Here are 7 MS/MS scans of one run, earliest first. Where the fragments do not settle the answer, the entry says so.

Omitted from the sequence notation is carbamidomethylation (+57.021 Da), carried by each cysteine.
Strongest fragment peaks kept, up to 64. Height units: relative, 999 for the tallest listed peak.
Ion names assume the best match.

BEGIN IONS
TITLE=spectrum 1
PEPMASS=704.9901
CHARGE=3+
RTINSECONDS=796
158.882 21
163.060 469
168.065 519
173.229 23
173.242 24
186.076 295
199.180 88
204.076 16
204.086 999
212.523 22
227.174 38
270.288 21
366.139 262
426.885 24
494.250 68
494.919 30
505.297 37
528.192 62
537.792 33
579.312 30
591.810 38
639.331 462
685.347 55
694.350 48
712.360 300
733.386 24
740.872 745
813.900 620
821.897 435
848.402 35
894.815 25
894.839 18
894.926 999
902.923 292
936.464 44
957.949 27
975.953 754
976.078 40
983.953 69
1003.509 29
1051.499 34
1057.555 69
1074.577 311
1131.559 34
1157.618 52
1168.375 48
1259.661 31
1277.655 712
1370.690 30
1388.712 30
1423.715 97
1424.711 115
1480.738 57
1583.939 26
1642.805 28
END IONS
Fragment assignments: ox HexNAc-2H2O at 168.065 | ox HexNAc-H2O at 186.076 | a2 at 199.180 | ox HexNAc at 204.086 | b2 at 227.174 | ox HexHexNAc at 366.139 | Y2(3+) at 494.250 | y4 at 505.297 | ox Hex2HexNAc at 528.192 | Y0(2+) at 537.792 | Y1(2+) at 639.331 | Y1+Fuc(2+) at 712.360 | y6 at 733.386 | Y2(2+) at 740.872 | Y2+Fuc(2+) at 813.900 | Y3(2+) at 821.897 | y7 at 848.402 | Y4(2+) at 902.923 | Y5(2+) at 983.953 | Y0 at 1074.577 | Y1 at 1277.655 | Y1+Fuc at 1423.715 | Y1+Fuc M+1 at 1424.711 | Y2 at 1480.738 | Y3 at 1642.805
ID: LIDNN(HexNAc2Hex3Fuc1)KTEK, probable, 90%
Theoretical neutral mass: 2111.9468 Da
Share of listed intensity explained: 68%
Measured neutral mass: 2111.948 Da
Residues the ladder does not order: K6-K9

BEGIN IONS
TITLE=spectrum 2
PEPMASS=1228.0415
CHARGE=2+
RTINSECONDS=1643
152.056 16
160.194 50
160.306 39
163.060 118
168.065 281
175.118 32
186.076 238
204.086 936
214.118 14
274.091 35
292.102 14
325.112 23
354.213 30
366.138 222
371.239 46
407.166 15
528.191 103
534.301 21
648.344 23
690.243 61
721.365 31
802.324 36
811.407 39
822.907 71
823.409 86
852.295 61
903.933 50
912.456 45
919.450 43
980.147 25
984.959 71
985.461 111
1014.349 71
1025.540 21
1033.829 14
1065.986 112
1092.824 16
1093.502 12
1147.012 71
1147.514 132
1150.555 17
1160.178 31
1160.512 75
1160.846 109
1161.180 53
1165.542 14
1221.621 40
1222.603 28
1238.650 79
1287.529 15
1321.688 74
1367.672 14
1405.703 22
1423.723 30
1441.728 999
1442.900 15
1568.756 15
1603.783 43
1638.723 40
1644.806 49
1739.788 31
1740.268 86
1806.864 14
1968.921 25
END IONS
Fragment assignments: ox HexNAc-2H2O at 168.065 | y1 at 175.118 | ox HexNAc-H2O at 186.076 | ox HexNAc at 204.086 | b2 at 214.118 | y3-NH3 at 354.213 | ox HexHexNAc at 366.138 | y3 at 371.239 | ox Hex2HexNAc at 528.191 | y4 at 534.301 | y5 at 648.344 | Y1(2+) at 721.365 | y6 at 811.407 | Y2(2+) at 822.907 | Y2(2+) M+1 at 823.409 | Y3(2+) at 903.933 | y7 at 912.456 | Y4(2+) at 984.959 | Y4(2+) M+1 at 985.461 | y8 at 1025.540 | Y5(2+) at 1065.986 | Y0 at 1238.650 | Y1 at 1441.728 | Y2 at 1644.806 | Y3 at 1806.864 | Y4 at 1968.921
ID: VNITYNYPVR plus an N-glycan near 1216 Da; its composition is open, probable, 90%
Measured neutral mass: 2454.068 Da

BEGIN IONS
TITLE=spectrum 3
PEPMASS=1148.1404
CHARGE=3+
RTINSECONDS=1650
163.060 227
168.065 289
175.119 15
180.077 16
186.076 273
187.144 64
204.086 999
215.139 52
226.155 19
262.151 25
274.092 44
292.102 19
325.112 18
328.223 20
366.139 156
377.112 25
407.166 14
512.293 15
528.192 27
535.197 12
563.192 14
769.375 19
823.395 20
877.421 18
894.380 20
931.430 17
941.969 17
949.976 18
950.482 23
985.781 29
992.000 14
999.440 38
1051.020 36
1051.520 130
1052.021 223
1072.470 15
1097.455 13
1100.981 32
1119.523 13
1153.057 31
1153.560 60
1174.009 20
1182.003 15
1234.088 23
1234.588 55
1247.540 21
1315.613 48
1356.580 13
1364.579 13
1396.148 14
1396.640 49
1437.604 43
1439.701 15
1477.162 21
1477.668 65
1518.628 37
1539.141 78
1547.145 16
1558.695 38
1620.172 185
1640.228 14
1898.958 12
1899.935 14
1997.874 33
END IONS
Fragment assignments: ox HexNAc-2H2O at 168.065 | ox HexNAc-H2O at 186.076 | ox HexNAc at 204.086 | int PK at 226.155 | ox HexHexNAc at 366.139 | b3 at 377.112 | ox Hex2HexNAc at 528.192 | a4 at 535.197 | b4 at 563.192 | y8 at 894.380 | Y1(2+) at 999.440 | Y1+Fuc(2+) at 1072.470 | Y2(2+) at 1100.981 | y10 at 1119.523 | Y2+Fuc(2+) at 1174.009 | Y3(2+) at 1182.003 | Y1 at 1997.874
ID: TCDWLPKPNMSASCK, glycosylated (about 1648 Da of glycan, composition uncertain), probable, 90%
Measured neutral mass: 3441.399 Da

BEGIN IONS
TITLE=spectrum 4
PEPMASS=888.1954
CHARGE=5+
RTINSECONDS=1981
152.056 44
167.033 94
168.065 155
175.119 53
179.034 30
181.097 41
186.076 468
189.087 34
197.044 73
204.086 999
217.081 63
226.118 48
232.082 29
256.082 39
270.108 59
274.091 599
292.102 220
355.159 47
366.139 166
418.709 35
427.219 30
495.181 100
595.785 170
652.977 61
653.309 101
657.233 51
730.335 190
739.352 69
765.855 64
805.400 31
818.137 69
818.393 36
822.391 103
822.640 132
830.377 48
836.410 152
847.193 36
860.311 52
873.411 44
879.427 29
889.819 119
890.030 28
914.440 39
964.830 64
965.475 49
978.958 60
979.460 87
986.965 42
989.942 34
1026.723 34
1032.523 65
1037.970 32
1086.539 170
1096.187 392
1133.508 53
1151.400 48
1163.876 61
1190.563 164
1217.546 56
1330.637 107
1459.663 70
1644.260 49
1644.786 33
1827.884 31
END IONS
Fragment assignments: nothing assigned
ID: no confident match
Measured neutral mass: 4435.941 Da

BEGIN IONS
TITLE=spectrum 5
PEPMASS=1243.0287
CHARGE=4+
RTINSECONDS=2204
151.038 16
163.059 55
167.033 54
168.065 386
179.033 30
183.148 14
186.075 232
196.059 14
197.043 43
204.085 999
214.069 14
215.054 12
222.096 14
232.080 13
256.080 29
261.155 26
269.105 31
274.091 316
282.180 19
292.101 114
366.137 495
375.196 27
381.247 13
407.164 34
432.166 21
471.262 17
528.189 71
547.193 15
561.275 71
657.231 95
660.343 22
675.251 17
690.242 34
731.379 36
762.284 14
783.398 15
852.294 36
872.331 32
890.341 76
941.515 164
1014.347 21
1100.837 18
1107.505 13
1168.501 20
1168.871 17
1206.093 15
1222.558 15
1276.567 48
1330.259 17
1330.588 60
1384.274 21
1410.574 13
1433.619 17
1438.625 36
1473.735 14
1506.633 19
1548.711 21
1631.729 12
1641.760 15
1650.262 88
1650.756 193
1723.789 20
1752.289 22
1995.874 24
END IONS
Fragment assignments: ox HexNAc-2H2O at 168.065 | ox HexNAc-H2O at 186.075 | ox HexNAc at 204.085 | y3 at 261.155 | b2 at 269.105 | ox NeuAc-H2O at 274.091 | int PIA at 282.180 | ox NeuAc at 292.101 | ox HexHexNAc at 366.137 | y4 at 375.196 | int VPIA at 381.247 | b3 at 432.166 | y9(2+) at 471.262 | ox Hex2HexNAc at 528.189 | b4 at 547.193 | y5 at 561.275 | ox HexHexNAcNeuAc at 657.231 | y6 at 660.343 | b5 at 675.251 | y7 at 731.379 | b6 at 762.284 | b7-H2O at 872.331 | b7 at 890.341 | y9 at 941.515 | b11 at 1410.574 | b25-NH3(2+) at 1438.625 | y14 at 1473.735 | Y0(2+) at 1548.711 | Y1(2+) at 1650.262 | Y1(2+) M+1 at 1650.756
ID: MHYDQSQPPYYNVTAM(ox)NVPIAVWNGGK carrying about 1873 Da of N-glycan of unsettled composition, probable, 90%
Measured neutral mass: 4968.086 Da

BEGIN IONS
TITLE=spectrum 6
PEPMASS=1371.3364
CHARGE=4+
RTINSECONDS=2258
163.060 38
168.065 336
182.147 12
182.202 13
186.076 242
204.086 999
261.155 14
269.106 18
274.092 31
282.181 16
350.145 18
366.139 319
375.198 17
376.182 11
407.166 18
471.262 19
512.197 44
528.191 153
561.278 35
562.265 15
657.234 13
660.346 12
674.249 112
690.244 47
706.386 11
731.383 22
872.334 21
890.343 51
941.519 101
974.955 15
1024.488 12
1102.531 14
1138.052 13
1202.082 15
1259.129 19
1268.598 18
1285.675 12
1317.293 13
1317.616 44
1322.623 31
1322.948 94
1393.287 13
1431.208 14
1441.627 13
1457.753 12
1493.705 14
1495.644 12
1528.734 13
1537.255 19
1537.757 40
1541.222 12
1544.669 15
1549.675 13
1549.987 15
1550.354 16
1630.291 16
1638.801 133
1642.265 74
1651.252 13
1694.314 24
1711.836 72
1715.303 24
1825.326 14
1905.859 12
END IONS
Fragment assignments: ox HexNAc-2H2O at 168.065 | ox HexNAc-H2O at 186.076 | ox HexNAc at 204.086 | ox NeuAc-H2O at 274.092 | ox HexHexNAc at 366.139 | ox HexHexNAcFuc at 512.197 | ox Hex2HexNAc at 528.191 | ox HexHexNAcNeuAc at 657.234 | y6 at 706.386 | y17(2+) at 974.955 | y18(2+) at 1024.488 | y20(2+) at 1102.531 | y21(2+) at 1138.052 | y22(2+) at 1202.082 | Y4(3+) at 1268.598 | Y0(2+) at 1537.255 | Y0(2+) M+1 at 1537.757 | Y1(2+) at 1638.801
ID: VNGTWLQAGVVSWGEGCAQPNRPGIYTR with an N-glycan of about 2409 Da, composition not settled, probable, 90%
Measured neutral mass: 5481.316 Da

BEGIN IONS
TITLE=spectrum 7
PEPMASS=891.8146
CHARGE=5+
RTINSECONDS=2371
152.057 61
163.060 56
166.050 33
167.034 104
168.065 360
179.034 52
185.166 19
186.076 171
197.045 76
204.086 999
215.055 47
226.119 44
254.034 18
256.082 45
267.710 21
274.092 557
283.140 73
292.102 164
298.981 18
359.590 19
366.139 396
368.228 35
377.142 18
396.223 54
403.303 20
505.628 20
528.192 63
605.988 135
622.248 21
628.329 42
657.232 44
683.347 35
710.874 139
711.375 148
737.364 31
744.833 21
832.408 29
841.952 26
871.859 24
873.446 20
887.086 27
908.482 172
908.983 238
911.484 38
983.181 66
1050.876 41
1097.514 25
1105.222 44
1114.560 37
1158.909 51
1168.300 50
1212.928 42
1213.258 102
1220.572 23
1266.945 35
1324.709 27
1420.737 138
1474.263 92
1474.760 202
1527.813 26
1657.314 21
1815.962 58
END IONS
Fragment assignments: nothing assigned
ID: unknown
Measured neutral mass: 4454.037 Da

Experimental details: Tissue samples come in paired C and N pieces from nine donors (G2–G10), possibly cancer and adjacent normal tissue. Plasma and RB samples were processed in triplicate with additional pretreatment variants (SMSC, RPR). The proteins had been digested by trypsin. How were the ions fragmented? By HCD.